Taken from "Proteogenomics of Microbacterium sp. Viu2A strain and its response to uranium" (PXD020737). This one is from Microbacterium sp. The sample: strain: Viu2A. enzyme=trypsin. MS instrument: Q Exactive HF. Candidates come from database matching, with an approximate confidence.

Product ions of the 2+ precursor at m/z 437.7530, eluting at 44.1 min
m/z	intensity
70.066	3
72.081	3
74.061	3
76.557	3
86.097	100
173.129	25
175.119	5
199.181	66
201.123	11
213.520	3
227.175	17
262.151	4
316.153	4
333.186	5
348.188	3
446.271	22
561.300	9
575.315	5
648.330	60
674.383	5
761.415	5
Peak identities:
- y1 +R, 175.12
- y2 +S, 262.15
- y3 +A, 333.19
- y4 +I, 446.27
- y5 +D, 561.30
- y6 +S, 648.33
- y7 +L, 761.42
- b2 +LL, 227.18
- y6-17^2, 316.15
- a2, 199.18
- int(LS-28), 173.13
- int(LS), 201.12
- Imm-L/I, 86.10
Peptide call: LLSDIASR
Match probability: 99%
Mods: none | Elemental formula: C37H67N11O13 | Monoisotopic mass: 873.4920 Da | Matched intensity: 92% | Bonds covered: 7 of 7 | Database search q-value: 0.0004